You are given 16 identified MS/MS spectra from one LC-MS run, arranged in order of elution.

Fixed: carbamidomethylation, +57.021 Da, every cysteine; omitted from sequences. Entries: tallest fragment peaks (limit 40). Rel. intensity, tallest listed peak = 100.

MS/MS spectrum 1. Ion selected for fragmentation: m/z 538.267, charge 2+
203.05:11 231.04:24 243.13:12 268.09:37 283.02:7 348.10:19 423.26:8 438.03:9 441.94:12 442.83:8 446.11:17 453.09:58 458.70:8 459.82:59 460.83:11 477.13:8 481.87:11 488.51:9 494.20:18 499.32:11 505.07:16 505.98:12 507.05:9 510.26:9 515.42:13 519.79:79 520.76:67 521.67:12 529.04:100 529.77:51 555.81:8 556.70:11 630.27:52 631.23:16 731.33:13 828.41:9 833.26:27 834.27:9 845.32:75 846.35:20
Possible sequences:
* TENTPGVETK (0.90)
Fragment ions:
529.04 → prec-18(2+)
845.32 → y8
630.27 → y6
231.04 → b2
846.35 → y8 13C
446.11 → b4
631.23 → y6 13C
731.33 → y7
203.05 → a2
828.41 → b8
423.26 → y8(2+)

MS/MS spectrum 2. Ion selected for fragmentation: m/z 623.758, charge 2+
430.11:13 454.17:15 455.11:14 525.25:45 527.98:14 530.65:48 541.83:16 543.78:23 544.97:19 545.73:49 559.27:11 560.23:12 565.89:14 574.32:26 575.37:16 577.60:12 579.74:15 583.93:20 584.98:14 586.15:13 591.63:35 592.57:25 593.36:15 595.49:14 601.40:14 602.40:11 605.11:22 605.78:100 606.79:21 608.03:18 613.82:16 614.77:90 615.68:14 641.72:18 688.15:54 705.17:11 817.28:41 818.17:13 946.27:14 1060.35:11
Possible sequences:
* VSNEEYACM[+15.9949]K (0.99)
Fragment ions:
614.77 → prec-18(2+)
688.15 → y5
530.65 → y8(2+)
525.25 → y4
817.28 → y6
574.32 → y9(2+)
454.17 → y3
946.27 → y7
430.11 → b4
818.17 → y6 13C
559.27 → b5
705.17 → b6-17
1060.35 → y8

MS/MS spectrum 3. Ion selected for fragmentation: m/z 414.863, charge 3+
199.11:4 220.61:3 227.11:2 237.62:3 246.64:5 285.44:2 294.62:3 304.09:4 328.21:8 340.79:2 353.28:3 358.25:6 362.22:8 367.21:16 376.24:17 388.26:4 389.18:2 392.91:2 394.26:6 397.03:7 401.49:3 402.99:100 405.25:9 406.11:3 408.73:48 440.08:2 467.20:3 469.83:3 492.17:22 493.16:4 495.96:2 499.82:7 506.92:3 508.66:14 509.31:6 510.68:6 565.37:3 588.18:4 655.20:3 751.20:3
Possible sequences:
* FHTTTYSTER (0.95)
Fragment ions:
408.73 → prec-18(3+)
492.17 → y4
376.24 → b6(2+)
367.21 → b6-18(2+)
405.25 → y3
328.21 → y5(2+)
493.16 → y4 13C
588.18 → b5
304.09 → y2
406.11 → y3 13C
294.62 → b5(2+)
751.20 → b6
655.20 → y5

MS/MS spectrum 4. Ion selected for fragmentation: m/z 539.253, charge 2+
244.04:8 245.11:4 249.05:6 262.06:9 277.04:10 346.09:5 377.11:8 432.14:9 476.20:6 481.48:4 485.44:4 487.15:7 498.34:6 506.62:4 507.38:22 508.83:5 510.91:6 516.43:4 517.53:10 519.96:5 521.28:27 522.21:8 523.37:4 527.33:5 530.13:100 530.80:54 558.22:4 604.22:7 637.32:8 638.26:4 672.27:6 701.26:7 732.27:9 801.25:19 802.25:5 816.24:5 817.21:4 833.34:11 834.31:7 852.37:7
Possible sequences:
* [+42.0106]-MATQQVDSR (0.99)
Fragment ions:
530.13 → prec-18(2+)
833.34 → y7
732.27 → y6
262.06 → y2
244.04 → y2-18
377.11 → y3
834.31 → y7 13C
604.22 → y5
701.26 → b6
476.20 → y4
346.09 → b3

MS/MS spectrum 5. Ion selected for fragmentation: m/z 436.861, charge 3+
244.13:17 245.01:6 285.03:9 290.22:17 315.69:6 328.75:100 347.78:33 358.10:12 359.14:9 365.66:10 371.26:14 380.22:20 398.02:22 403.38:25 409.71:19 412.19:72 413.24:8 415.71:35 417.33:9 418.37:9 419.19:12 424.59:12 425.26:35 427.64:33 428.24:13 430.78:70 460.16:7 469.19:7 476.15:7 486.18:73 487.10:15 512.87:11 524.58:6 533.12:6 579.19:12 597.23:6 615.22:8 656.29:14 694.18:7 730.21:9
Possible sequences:
* FHFM[+15.9949]DEQNPK (0.99)
Fragment ions:
486.18 → y4
412.19 → b6(2+)
430.78 → prec-18(3+)
347.78 → b5(2+)
244.13 → y2
290.22 → b4(2+)
487.10 → y4 13C
579.19 → b4
358.10 → y3
512.87 → y8(2+)
365.66 → y6(2+)
730.21 → y6
285.03 → b2
615.22 → y5
476.15 → b7(2+)
694.18 → b5
469.19 → y4-17
597.23 → y5-18
533.12 → b8(2+)

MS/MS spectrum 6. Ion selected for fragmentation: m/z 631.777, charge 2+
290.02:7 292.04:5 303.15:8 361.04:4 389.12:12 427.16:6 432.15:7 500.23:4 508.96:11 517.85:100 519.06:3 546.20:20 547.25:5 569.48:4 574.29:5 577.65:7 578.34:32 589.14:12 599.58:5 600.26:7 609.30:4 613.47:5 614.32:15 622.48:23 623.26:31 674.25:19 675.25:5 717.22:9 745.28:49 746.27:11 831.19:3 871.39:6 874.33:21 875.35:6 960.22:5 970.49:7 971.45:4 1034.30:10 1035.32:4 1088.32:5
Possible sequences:
* DICEAQNEQR (0.99)
Fragment ions:
517.85 → y8(2+)
745.28 → y6
622.48 → prec-18(2+)
874.33 → y7
546.20 → y4
674.25 → y5
589.14 → b5
389.12 → b3
746.27 → y6 13C
1034.30 → y8
717.22 → b6
303.15 → y2
432.15 → y3
875.35 → y7 13C
960.22 → b8
547.25 → y4 13C
675.25 → y5 13C
1088.32 → b9
574.29 → y9(2+)
361.04 → a3
1035.32 → y8 13C
500.23 → b4-18
831.19 → b7

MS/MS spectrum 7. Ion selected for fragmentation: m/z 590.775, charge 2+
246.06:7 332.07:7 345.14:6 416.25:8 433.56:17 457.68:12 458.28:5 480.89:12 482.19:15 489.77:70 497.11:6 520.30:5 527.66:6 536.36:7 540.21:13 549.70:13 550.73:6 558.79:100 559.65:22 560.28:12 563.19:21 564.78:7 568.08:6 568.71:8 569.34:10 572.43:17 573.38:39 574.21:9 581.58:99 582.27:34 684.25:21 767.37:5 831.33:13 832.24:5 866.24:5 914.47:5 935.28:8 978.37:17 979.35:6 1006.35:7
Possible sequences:
* TTFM[+15.9949]SDHVAR (0.99)
Fragment ions:
581.58 → prec-18(2+)
489.77 → y8(2+)
684.25 → y6
978.37 → y8
482.19 → y4
540.21 → y9(2+)
831.33 → y7
480.89 → y8-18(2+)
416.25 → y7(2+)
935.28 → b8
246.06 → y2
1006.35 → b9
332.07 → b3-18
979.35 → y8 13C
345.14 → y3
497.11 → b4
832.24 → y7 13C

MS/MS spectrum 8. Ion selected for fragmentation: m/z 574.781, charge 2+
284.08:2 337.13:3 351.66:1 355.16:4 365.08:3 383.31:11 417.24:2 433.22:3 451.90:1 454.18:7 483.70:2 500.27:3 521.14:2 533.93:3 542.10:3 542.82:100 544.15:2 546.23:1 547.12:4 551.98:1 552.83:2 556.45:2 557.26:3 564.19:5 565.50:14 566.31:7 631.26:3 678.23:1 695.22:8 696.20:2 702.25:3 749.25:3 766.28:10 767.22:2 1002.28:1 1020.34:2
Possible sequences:
* [-17.0265]-QATVAMM[+15.9949]NRK (0.98)
Fragment ions:
565.50 → prec-18(2+)
383.31 → b4
766.28 → y6
695.22 → y5
454.18 → b5
564.19 → y4
355.16 → a4
547.12 → y4-17
365.08 → b4-18
433.22 → y7(2+)
749.25 → y6-17
557.26 → a6
767.22 → y6 13C
483.70 → y8(2+)
417.24 → y3
696.20 → y5 13C
284.08 → b3
546.23 → y4-18

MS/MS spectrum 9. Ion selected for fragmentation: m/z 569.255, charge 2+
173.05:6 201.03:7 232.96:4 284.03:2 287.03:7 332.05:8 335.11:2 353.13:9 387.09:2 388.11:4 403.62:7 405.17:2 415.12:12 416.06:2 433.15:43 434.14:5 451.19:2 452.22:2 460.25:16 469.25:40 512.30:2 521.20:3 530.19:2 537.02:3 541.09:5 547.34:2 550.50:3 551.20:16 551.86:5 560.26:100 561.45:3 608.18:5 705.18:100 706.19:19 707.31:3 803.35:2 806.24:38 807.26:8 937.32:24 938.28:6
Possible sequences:
* SLMTPSGECR (0.99)
Fragment ions:
705.18 → y6
560.26 → prec-18(2+)
433.15 → b4
469.25 → y8(2+)
806.24 → y7
937.32 → y8
706.19 → y6 13C
460.25 → y8-18(2+)
415.12 → b4-18
353.13 → y6(2+)
807.26 → y7 13C
332.05 → b3
403.62 → y7(2+)
201.03 → b2
938.28 → y8 13C
173.05 → a2
434.14 → b4 13C
608.18 → y5
521.20 → y4
335.11 → y2
405.17 → a4
803.35 → b8
530.19 → b5

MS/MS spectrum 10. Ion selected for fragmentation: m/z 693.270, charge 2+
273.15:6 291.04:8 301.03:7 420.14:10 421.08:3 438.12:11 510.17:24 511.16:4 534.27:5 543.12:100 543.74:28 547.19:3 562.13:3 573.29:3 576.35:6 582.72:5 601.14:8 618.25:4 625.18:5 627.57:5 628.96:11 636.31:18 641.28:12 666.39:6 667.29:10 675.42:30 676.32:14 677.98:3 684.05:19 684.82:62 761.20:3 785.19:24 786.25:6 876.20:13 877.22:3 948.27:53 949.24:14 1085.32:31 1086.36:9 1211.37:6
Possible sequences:
* NWHYCDGYDR (0.99)
Fragment ions:
543.12 → y8(2+)
948.27 → y7
1085.32 → y8
785.19 → y6
510.17 → y4
684.05 → prec-18(2+)
636.31 → y9(2+)
949.24 → y7 13C
876.20 → b6
438.12 → b3
420.14 → b3-18
1086.36 → y8 13C
601.14 → b4
301.03 → b2
786.25 → y6 13C
1211.37 → b9
625.18 → y5
534.27 → y8-18(2+)
511.16 → y4 13C
761.20 → b5
877.22 → b6 13C
573.29 → a4

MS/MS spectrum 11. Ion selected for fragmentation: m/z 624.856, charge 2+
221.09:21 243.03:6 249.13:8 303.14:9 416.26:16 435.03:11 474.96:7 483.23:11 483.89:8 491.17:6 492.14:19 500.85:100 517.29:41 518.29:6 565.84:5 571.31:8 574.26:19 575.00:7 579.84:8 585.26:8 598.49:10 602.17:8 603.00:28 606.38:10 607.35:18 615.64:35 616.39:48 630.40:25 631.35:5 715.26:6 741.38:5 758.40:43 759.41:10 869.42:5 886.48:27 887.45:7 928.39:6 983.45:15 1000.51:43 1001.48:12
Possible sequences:
* TFNQQLTLKR (0.99)
Fragment ions:
500.85 → y8(2+)
758.40 → y6
1000.51 → y8
517.29 → y4
615.64 → prec-18(2+)
886.48 → y7
630.40 → y5
221.09 → a2
574.26 → y9(2+)
416.26 → y3
983.45 → y8-17
1001.48 → y8 13C
759.41 → y6 13C
303.14 → y2
249.13 → b2
602.17 → b5-17
887.45 → y7 13C
928.39 → b8-18
518.29 → y4 13C
715.26 → b6-17
491.17 → b4
631.35 → y5 13C
869.42 → y7-17
741.38 → y6-17

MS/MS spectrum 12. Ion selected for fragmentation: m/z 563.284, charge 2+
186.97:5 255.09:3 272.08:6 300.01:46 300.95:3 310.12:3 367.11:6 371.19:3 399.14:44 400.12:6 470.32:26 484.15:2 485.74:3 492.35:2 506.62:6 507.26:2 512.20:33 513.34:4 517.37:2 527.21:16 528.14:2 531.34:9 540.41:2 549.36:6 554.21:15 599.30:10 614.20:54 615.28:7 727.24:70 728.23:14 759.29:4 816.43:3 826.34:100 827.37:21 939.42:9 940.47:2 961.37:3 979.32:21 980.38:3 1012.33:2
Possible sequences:
* DAIVISCGYK (0.99)
Fragment ions:
826.34 → y7
727.24 → y6
614.20 → y5
300.01 → b3
399.14 → b4
512.20 → b5
470.32 → y8(2+)
979.32 → b9
827.37 → y7 13C
527.21 → y4
554.21 → prec-18(2+)
728.23 → y6 13C
599.30 → b6
939.42 → y8
615.28 → y5 13C
272.08 → a3
400.12 → b4 13C
367.11 → y3
186.97 → b2
513.34 → b5 13C
759.29 → b7
371.19 → a4
980.38 → b9 13C
310.12 → y2
816.43 → b8
961.37 → b9-18
484.15 → a5
528.14 → y4 13C
940.47 → y8 13C

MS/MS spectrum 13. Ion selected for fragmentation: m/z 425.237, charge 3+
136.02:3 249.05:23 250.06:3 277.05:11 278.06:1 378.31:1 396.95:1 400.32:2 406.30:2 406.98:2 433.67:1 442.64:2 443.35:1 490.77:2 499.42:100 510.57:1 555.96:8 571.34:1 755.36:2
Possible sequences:
* YIIELNHMIK (0.90)
Fragment ions:
499.42 → y8(2+)
249.05 → a2
277.05 → b2

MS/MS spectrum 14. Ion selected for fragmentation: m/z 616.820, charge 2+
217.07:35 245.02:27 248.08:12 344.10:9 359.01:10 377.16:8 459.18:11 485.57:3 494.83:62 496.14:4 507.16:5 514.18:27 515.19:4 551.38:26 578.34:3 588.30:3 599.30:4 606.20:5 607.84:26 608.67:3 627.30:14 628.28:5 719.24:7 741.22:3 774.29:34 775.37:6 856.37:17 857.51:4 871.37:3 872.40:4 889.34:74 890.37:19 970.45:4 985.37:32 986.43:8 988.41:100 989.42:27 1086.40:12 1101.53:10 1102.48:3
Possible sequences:
* MLVDFLHETK (0.99)
Fragment ions:
988.41 → y8
889.34 → y7
494.83 → y8(2+)
217.07 → a2
774.29 → y6
985.37 → b8
514.18 → y4
989.42 → y8 13C
245.02 → b2
551.38 → y9(2+)
607.84 → prec-18(2+)
890.37 → y7 13C
856.37 → b7
627.30 → y5
1086.40 → b9
248.08 → y2
459.18 → b4
1101.53 → y9
359.01 → y3-18
344.10 → b3
377.16 → y3
986.43 → b8 13C
719.24 → b6
775.37 → y6 13C
606.20 → b5
628.28 → y5 13C
857.51 → b7 13C
970.45 → y8-18
872.40 → y7-17
515.19 → y4 13C
496.14 → y4-18
1102.48 → y9 13C
588.30 → b5-18
871.37 → y7-18

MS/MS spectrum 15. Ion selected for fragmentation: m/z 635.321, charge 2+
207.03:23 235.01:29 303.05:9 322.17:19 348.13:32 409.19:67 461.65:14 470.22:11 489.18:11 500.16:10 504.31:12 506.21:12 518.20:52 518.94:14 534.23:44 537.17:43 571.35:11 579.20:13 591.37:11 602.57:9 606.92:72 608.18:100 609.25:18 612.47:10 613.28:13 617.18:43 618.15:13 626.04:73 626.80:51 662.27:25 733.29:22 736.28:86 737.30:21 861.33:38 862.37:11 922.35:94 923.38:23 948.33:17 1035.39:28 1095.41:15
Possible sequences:
* SFLWQAQSFR (0.99)
Fragment ions:
608.18 → y5
922.35 → y7
736.28 → y6
626.04 → prec-18(2+)
409.19 → y3
518.20 → y8(2+)
534.23 → b4
537.17 → y4
861.33 → b7
348.13 → b3
235.01 → b2
1035.39 → y8
662.27 → b5
207.03 → a2
923.38 → y7 13C
733.29 → b6
737.30 → y6 13C
322.17 → y2
609.25 → y5 13C
948.33 → b8
1095.41 → b9
461.65 → y7(2+)
506.21 → a4
862.37 → b7 13C

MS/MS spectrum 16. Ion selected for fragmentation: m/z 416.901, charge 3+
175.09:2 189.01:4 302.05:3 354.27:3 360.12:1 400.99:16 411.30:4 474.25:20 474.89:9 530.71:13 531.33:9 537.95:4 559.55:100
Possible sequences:
* MGIFQLLRDR (0.99)
Fragment ions:
559.55 → y9(2+)
474.25 → y7(2+)
400.99 → y6(2+)
530.71 → y8(2+)
537.95 → b9(2+)
189.01 → b2
302.05 → b3
354.27 → y8(3+)
175.09 → y1

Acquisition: Sample details: run type: standard; material: synthetic tryptic peptide pool. Acquisition details: instrument Orbitrap Fusion ETD, fragmentation CID. Fragment tolerance: 0.5 m/z. Source: synthetic peptides.